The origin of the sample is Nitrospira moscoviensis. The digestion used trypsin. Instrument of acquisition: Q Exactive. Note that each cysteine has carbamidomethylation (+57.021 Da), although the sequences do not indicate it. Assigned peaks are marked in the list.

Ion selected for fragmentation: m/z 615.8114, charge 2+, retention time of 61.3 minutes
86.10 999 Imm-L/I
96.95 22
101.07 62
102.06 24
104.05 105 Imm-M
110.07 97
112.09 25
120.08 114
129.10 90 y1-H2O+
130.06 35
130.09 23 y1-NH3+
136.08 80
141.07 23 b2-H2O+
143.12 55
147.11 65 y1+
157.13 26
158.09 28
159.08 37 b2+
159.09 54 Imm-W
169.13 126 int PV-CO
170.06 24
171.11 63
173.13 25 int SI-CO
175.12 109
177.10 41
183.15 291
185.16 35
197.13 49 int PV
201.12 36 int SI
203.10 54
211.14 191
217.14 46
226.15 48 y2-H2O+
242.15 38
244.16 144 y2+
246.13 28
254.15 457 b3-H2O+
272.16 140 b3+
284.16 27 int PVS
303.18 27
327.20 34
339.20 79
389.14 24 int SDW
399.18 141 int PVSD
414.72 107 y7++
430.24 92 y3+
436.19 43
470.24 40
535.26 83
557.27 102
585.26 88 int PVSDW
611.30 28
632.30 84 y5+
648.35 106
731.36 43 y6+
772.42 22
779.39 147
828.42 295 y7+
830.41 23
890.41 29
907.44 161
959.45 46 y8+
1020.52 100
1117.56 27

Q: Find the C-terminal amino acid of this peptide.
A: K = lysine.

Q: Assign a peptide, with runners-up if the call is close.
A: ASIMPVSDWPK
ID confidence: very high
Likely co-fragmented peptide: LPIQMIVTCR/2 at m/z 615.84, with 175.12 (y1+), 211.14 (b2+), 436.19 (y3+), 535.26 (y4+), 648.35 (y5+), 779.39 (y6+), 907.44 (y7+), 1020.52 (y8+)